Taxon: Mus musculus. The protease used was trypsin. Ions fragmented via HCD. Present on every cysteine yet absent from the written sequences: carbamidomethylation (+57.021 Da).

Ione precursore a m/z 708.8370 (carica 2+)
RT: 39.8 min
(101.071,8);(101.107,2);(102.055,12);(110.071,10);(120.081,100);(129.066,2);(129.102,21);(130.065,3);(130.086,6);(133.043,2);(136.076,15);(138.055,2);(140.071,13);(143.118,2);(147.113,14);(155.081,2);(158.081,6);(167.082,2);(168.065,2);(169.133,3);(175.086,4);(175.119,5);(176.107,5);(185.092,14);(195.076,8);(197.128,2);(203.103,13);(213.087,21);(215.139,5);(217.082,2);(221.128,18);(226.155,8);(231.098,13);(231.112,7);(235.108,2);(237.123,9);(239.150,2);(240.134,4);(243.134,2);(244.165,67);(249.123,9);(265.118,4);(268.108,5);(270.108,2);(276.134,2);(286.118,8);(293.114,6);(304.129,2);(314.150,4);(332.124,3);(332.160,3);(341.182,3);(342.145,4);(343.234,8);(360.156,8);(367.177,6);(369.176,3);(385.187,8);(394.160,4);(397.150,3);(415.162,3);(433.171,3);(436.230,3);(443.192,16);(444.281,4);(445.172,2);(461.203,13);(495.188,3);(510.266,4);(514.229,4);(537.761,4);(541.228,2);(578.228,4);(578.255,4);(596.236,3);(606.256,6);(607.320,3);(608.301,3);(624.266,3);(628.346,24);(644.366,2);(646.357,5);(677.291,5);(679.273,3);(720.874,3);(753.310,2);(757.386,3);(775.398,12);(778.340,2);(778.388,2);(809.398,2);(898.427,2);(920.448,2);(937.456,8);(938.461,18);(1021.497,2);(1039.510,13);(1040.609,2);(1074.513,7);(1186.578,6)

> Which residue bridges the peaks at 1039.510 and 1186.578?
Taking the difference yields 147.068, in agreement with phenylalanine (F), residue mass 147.068.

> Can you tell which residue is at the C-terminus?
Lysine (K)

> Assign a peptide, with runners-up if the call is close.
ETFTYEW(+15.99)TVPK (prob. 90%)

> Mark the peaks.
147.11 [y1]; 244.17 [y2]; 343.23 [y3]; 444.28 [y4]; 646.36 [y5]; 775.40 [y6]; 938.46 [y7]; 1039.51 [y8]; 1186.58 [y9]; 231.10 [b2]; 129.10 [y1-H2O]; 130.09 [y1-NH3]; 226.16 [y2-H2O]; 628.35 [y5-H2O]; 757.39 [y6-H2O]; 920.45 [y7-H2O]; 1021.50 [y8-H2O]; 213.09 [b2-H2O]; 360.16 [b3-H2O]; 461.20 [b4-H2O]; 624.27 [b5-H2O]; 753.31 [b6-H2O]; 102.06 [a1]; 203.10 [a2]; 169.13 [internal VP-CO]; 197.13 [internal VP]; 221.13 [internal TF-CO]; 231.11 [internal TF-H2O]; 237.12 [internal TY-CO]; 249.12 [internal TF]; 265.12 [internal TY]; 276.13 [internal W(+15.99)T-CO]; 286.12 [internal W(+15.99)T-H2O]; 293.11 [internal YE]; 304.13 [internal W(+15.99)T]; 332.12 [internal EW(+15.99)]; 394.16 [internal TYE]; 415.16 [internal EW(+15.99)T-H2O]; 433.17 [internal EW(+15.99)T]; 495.19 [internal YEW(+15.99)]; 541.23 [internal FTYE]; 596.24 [internal TYEW(+15.99)]; 101.11 [K immonium]; 120.08 [F immonium]; 136.08 [Y immonium]

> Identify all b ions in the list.
b2.

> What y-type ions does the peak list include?
y1, y2, y3, y4, y5, y6, y7, y8 and y9.

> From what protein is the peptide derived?
Ceruloplasmin (Cp, Q61147), residues 508 to 518.